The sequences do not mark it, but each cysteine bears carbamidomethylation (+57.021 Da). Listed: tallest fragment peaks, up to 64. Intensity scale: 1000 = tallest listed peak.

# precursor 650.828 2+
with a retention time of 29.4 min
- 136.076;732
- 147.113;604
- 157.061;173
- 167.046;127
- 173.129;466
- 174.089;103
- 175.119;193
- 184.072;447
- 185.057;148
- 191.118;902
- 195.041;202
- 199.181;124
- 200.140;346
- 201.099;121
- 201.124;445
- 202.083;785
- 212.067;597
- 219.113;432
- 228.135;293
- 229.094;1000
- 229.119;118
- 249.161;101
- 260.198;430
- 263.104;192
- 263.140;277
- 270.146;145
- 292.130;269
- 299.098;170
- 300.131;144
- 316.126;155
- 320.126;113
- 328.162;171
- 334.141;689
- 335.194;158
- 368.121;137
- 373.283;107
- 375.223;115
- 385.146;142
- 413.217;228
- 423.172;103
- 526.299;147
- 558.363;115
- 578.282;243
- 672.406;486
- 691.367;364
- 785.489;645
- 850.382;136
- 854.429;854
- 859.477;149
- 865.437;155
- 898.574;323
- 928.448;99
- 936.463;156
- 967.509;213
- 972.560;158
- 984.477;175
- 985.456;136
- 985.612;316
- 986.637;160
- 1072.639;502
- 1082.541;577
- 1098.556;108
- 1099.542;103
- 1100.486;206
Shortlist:
  AFDIYLNESTK (prob. 0.99)
Modified residues: none
Calculated mass: 1299.6347 Da
Cleavages seen: 7 of 10
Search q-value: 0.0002
Ion assignments:
- 136.076;732 [Y immonium]
- 147.113;604 [y(1)]
- 157.061;173 [none]
- 167.046;127 [none]
- 173.129;466 [none]
- 174.089;103 [none]
- 175.119;193 [none]
- 184.072;447 [none]
- 185.057;148 [none]
- 191.118;902 [a(2)]
- 195.041;202 [none]
- 199.181;124 [none]
- 200.140;346 [none]
- 201.099;121 [none]
- 201.124;445 [none]
- 202.083;785 [none]
- 212.067;597 [none]
- 219.113;432 [b(2)]
- 228.135;293 [none]
- 229.094;1000 [none]
- 229.119;118 [none]
- 249.161;101 [none]
- 260.198;430 [none]
- 263.104;192 [none]
- 263.140;277 [none]
- 270.146;145 [none]
- 292.130;269 [none]
- 299.098;170 [none]
- 300.131;144 [none]
- 316.126;155 [none]
- 320.126;113 [none]
- 328.162;171 [none]
- 334.141;689 [b(3)]
- 335.194;158 [y(3)]
- 368.121;137 [none]
- 373.283;107 [none]
- 375.223;115 [none]
- 385.146;142 [none]
- 413.217;228 [none]
- 423.172;103 [none]
- 526.299;147 [none]
- 558.363;115 [none]
- 578.282;243 [y(5)]
- 672.406;486 [none]
- 691.367;364 [y(6)]
- 785.489;645 [none]
- 850.382;136 [none]
- 854.429;854 [y(7)]
- 859.477;149 [none]
- 865.437;155 [none]
- 898.574;323 [none]
- 928.448;99 [none]
- 936.463;156 [none]
- 967.509;213 [y(8)]
- 972.560;158 [none]
- 984.477;175 [none]
- 985.456;136 [none]
- 985.612;316 [none]
- 986.637;160 [none]
- 1072.639;502 [none]
- 1082.541;577 [y(9)]
- 1098.556;108 [none]
- 1099.542;103 [none]
- 1100.486;206 [none]
Likely interfering peptide: NNSSLLNNAIIK (2+), giving 229.094 [b(2)], 260.198 [y(2)], 316.126 [b(3)], 373.283 [y(3)], 558.363 [y(5)], 672.406 [y(6)], 785.489 [y(7)], 898.574 [y(8)], 928.448 [b(9)], 985.612 [y(9)], 1072.639 [y(10)]

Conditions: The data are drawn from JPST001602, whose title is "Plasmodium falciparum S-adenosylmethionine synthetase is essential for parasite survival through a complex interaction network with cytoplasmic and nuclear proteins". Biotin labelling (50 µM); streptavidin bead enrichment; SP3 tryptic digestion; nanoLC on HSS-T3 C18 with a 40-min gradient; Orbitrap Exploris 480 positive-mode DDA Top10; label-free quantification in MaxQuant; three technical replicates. Conditions of this sample: organism: Plasmodium falciparum; strain: NF54; extract: streptavidin pull-down of biotinylated proteins; method: nanoLC-MS/MS Orbitrap Exploris 480 DDA positive mode. The digest was prepared with trypsin. Tandem mass spectra were obtained by HCD.